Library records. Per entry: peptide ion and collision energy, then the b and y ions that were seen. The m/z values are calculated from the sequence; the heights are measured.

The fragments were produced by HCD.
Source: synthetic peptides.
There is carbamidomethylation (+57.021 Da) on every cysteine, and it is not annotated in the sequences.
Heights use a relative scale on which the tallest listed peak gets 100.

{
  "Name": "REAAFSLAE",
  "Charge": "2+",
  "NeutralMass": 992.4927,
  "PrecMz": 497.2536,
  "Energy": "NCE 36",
  "peak_mz": [148.060, 219.098, 286.151, 331.666, 357.188, 428.225, 575.294, 662.326, 775.410, 846.447],
  "rel": [77, 51, 2, 3, 4, 16, 25, 100, 56, 16],
  "ann": ["y1", "y2", "b2", "b6 2+", "b3", "b4", "b5", "b6", "b7", "b8"]
}

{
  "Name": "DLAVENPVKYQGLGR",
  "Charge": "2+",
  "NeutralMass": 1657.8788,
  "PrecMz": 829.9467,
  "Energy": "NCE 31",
  "peak_mz": [175.119, 229.118, 232.140, 300.155, 345.224, 399.224, 402.246, 509.296, 528.266, 530.305, 566.317, 630.838, 680.373, 693.368, 715.891, 1131.627, 1260.670, 1359.738, 1430.775],
  "rel": [2, 45, 7, 86, 2, 18, 11, 1, 6, 8, 53, 4, 1, 20, 2, 100, 37, 7, 3],
  "ann": ["y1", "b2", "y2", "b3", "y3", "b4", "y4", "y9 2+", "b5", "y5", "y10 2+", "y11 2+", "y12 2+", "y6", "y13 2+", "y10", "y11", "y12", "y13"]
}

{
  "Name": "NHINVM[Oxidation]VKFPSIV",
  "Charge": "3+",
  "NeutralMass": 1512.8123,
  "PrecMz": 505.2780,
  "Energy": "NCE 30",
  "peak_mz": [118.086, 231.170, 252.109, 365.193, 476.755, 479.236, 550.289, 578.305, 598.816, 642.332, 698.874, 725.340, 824.408, 952.503],
  "rel": [100, 12, 48, 18, 7, 12, 44, 29, 7, 38, 8, 19, 27, 9],
  "ann": ["y1", "y2", "b2", "b3", "b8 2+", "b4", "b9 2+", "b5", "b10 2+", "b11 2+", "b12 2+", "b6", "b7", "b8"]
}

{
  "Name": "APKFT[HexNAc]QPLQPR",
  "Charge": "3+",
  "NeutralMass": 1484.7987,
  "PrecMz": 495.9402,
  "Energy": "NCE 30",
  "peak_mz": [169.097, 175.119, 272.172, 297.192, 305.687, 400.230, 444.261, 513.314, 610.367, 656.351, 738.426],
  "rel": [21, 3, 25, 25, 7, 13, 32, 6, 100, 3, 27],
  "ann": ["b2", "y1", "y2", "b3", "y5 2+", "y3", "b4", "y4", "y5", "b10 2+", "y6"]
}

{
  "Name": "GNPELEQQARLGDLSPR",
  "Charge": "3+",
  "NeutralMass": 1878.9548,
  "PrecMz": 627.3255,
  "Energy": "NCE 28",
  "peak_mz": [172.072, 175.119, 457.264, 472.288, 492.783, 556.812, 620.841, 644.336, 685.363, 741.905, 757.420, 806.426, 854.952],
  "rel": [12, 3, 5, 20, 8, 10, 33, 5, 60, 97, 5, 45, 100],
  "ann": ["b2", "y1", "y8 2+", "y4", "y9 2+", "y10 2+", "y11 2+", "y6", "y12 2+", "y13 2+", "y7", "y14 2+", "y15 2+"]
}

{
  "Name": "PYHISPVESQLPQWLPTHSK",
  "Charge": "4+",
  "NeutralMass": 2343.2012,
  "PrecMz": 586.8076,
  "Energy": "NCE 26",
  "peak_mz": [147.113, 234.145, 256.137, 285.156, 299.653, 341.698, 348.179, 371.204, 397.713, 398.182, 434.737, 462.235, 472.251, 505.751, 511.266, 547.293, 569.304, 569.780, 582.977, 598.298, 603.835, 626.322, 667.864, 674.848, 682.388, 695.351, 711.380, 738.878, 775.902, 794.420, 825.436, 831.917, 868.468, 873.962, 923.462, 996.526, 1010.494, 1093.579, 1138.553, 1206.663, 1251.637],
  "rel": [2, 5, 1, 20, 18, 2, 52, 5, 14, 8, 4, 23, 2, 11, 11, 77, 100, 24, 11, 30, 19, 15, 2, 2, 21, 5, 19, 14, 24, 19, 2, 6, 26, 7, 10, 5, 2, 43, 8, 2, 9],
  "ann": ["y1", "y2", "b4 2+", "y5 2+", "b5 2+", "y6 2+", "b6 2+", "y3", "b7 2+", "b3", "y7 2+", "b8 2+", "y4", "b9 2+", "b4", "y9 2+", "y5", "b10 2+", "y15 3+", "b5", "y10 2+", "b11 2+", "y11 2+", "b12 2+", "y6", "b6", "y12 2+", "b13 2+", "y13 2+", "b7", "y14 2+", "b14 2+", "y7", "y15 2+", "b8", "y8", "b9", "y9", "b10", "y10", "b11"]
}

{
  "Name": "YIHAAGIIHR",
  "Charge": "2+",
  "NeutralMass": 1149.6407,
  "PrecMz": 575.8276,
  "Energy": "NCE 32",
  "peak_mz": [175.119, 277.155, 312.178, 414.214, 425.262, 437.754, 485.251, 494.296, 538.346, 556.288, 595.367, 613.309, 666.405, 726.393, 737.442, 839.477, 874.501],
  "rel": [13, 2, 3, 29, 5, 100, 6, 8, 2, 4, 17, 2, 45, 3, 61, 2, 27],
  "ann": ["y1", "b2", "y2", "b3", "y3", "y8 2+", "b4", "y9 2+", "y4", "b5", "y5", "b6", "y6", "b7", "y7", "b8", "y8"]
}

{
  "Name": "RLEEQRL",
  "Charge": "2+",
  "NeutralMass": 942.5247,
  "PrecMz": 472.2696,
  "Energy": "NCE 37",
  "peak_mz": [132.102, 270.192, 288.203, 399.235, 406.722, 528.278, 545.304, 656.336, 674.347, 787.431],
  "rel": [10, 17, 4, 48, 19, 100, 34, 45, 73, 35],
  "ann": ["y1", "b2", "y2", "b3", "b6 2+", "b4", "y4", "b5", "y5", "y6"]
}

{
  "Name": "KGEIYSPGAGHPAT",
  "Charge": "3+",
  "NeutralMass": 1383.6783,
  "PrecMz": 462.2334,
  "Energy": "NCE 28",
  "peak_mz": [120.066, 191.103, 288.155, 296.160, 315.166, 339.676, 354.177, 397.693, 425.214, 428.250, 482.236, 549.272, 553.273, 591.314, 610.294, 633.317, 678.346, 707.347, 794.379, 832.420],
  "rel": [7, 2, 28, 2, 4, 5, 100, 8, 3, 34, 9, 1, 12, 44, 50, 4, 50, 48, 3, 5],
  "ann": ["y1", "y2", "y3", "b5 2+", "b3", "b6 2+", "y8 2+", "y9 2+", "y4", "b4", "y5", "b11 2+", "y6", "b5", "y7", "b13 2+", "b6", "y8", "y9", "b8"]
}

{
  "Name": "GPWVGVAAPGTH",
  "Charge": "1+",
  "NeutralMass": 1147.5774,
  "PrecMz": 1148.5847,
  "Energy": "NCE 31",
  "peak_mz": [155.081, 156.077, 257.124, 314.146, 341.161, 411.199, 440.229, 482.236, 497.251, 553.273, 596.319, 652.341, 667.356, 709.363, 738.393, 808.431, 835.446, 993.515, 994.510],
  "rel": [3, 14, 5, 4, 13, 100, 8, 28, 5, 13, 8, 3, 10, 10, 19, 5, 1, 2, 3],
  "ann": ["b2", "y1", "y2", "y3", "b3", "y4", "b4", "y5", "b5", "y6", "b6", "y7", "b7", "y8", "b8", "y9", "b9", "b11", "y10"]
}

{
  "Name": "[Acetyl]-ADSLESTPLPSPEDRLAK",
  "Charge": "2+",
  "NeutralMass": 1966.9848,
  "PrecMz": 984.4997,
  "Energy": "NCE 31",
  "peak_mz": [147.113, 218.150, 229.082, 316.114, 331.234, 429.198, 487.335, 506.775, 558.241, 563.317, 602.362, 611.843, 645.273, 662.367, 705.883, 731.405, 770.404, 826.946, 828.457, 870.462, 915.489, 927.976, 956.457, 1012.542, 1125.626, 1222.679, 1323.727, 1410.759, 1539.801],
  "rel": [5, 4, 7, 50, 1, 53, 17, 15, 28, 2, 9, 14, 5, 6, 6, 1, 4, 1, 19, 11, 6, 3, 1, 79, 7, 100, 11, 18, 9],
  "ann": ["y1", "y2", "b2", "b3", "y3", "b4", "y4", "y9 2+", "b5", "y10 2+", "y5", "y11 2+", "b6", "y12 2+", "y13 2+", "y6", "y14 2+", "y15 2+", "y7", "y16 2+", "y8", "y17 2+", "b9", "y9", "y10", "y11", "y12", "y13", "y14"]
}

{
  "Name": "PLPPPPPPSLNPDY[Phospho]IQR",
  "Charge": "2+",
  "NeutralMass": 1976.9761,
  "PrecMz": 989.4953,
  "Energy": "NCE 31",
  "peak_mz": [175.119, 211.144, 308.197, 405.250, 641.795, 659.291, 690.321, 738.848, 787.374, 835.901, 871.371, 884.427, 985.414, 1185.530, 1282.583, 1379.635, 1476.688, 1573.741, 1670.794],
  "rel": [2, 5, 2, 2, 2, 4, 30, 37, 100, 33, 5, 52, 3, 2, 4, 7, 6, 6, 2],
  "ann": ["y1", "b2", "b3", "b4", "y10 2+", "y4", "y11 2+", "y12 2+", "y13 2+", "y14 2+", "y6", "y15 2+", "y7", "y9", "y10", "y11", "y12", "y13", "y14"]
}

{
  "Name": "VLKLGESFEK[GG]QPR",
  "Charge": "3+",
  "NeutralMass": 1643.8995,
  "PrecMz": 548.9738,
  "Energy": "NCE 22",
  "peak_mz": [175.119, 213.160, 272.172, 321.688, 364.221, 386.209, 400.230, 454.339, 459.743, 502.277, 503.259, 596.291, 623.346, 640.403, 642.368, 652.833, 687.375, 716.881, 727.435, 771.411, 773.423, 874.503, 1003.546],
  "rel": [4, 15, 21, 7, 2, 10, 14, 5, 9, 8, 15, 17, 12, 7, 21, 31, 17, 100, 9, 18, 27, 7, 5],
  "ann": ["y1", "b2", "y2", "y4 2+", "b7 2+", "y5 2+", "y3", "b4", "y6 2+", "b9 2+", "y7 2+", "y9 2+", "b10 2+", "b6", "y4", "y10 2+", "b11 2+", "y11 2+", "b7", "y5", "y12 2+", "b8", "b9"]
}

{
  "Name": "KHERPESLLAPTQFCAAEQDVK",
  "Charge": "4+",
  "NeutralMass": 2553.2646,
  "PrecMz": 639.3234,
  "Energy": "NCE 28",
  "peak_mz": [147.113, 246.181, 361.208, 380.695, 420.235, 453.917, 460.711, 489.267, 496.604, 534.245, 545.626, 545.804, 581.322, 618.309, 629.849, 680.373, 689.346, 697.324, 744.402, 760.384, 803.394, 817.936, 897.951, 920.414, 933.470, 968.989, 977.516, 1067.483, 1090.600, 1161.637, 1195.541],
  "rel": [6, 7, 4, 1, 1, 6, 9, 9, 2, 9, 5, 15, 100, 15, 6, 21, 30, 1, 59, 43, 2, 16, 3, 32, 3, 2, 1, 27, 5, 14, 2],
  "ann": ["y1", "y2", "y3", "y7 2+", "b11 3+", "b12 3+", "y8 2+", "y4", "b13 3+", "y9 2+", "b14 3+", "b9 2+", "b10 2+", "y5", "b11 2+", "b12 2+", "y6", "y12 2+", "b13 2+", "y7", "b21 3+", "b14 2+", "b15 2+", "y8", "b16 2+", "b17 2+", "b8", "y9", "b9", "b10", "y10"]
}